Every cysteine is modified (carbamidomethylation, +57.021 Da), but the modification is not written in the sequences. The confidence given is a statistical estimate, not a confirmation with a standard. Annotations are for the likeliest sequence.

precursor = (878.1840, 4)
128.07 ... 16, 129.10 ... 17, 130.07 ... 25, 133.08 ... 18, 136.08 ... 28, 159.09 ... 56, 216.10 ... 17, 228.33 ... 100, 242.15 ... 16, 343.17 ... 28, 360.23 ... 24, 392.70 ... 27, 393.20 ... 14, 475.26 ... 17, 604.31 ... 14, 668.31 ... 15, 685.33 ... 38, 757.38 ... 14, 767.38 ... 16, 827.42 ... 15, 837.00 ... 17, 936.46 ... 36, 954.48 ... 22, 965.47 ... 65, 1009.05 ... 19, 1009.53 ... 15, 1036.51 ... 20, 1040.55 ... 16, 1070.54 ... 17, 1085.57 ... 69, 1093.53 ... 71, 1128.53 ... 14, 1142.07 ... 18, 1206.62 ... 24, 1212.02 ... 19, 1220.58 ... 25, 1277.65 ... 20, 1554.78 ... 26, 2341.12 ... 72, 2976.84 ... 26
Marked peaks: 360.23 y3 +GRK, 475.26 y4 +D, 159.09 y4(3+), 604.31 y5 +E, 965.47 y8 +PTY, 1036.51 y9 +A, 1093.53 y10 +G, 1206.62 y11 +L, 1277.65 y12 +A, 1554.78 y14 +NY, 827.42 y15(2+) +V, 242.15 b2 +LQ, 685.33 b7, 129.10 y1-H2O, 668.31 b7-NH3, 954.48 b10-H2O, 136.08 imm Y
Candidates:
  LQGSNNAVTSVVGGSDAADLVNYALGAPTYEDGRK (0.90)
Modified residues: none | Elemental formula: C149H237N43O55 | Share of listed intensity explained: 43% | Bond coverage: 12 of 34 | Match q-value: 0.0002 | Protein match: PilC2 (pilC2, B6SE68) | Position in protein: 945-979

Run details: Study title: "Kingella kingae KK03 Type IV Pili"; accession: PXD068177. Material from Kingella kingae PYKK081 was analysed. The enzyme used for digestion was trypsin. MS used: Orbitrap Exploris 480.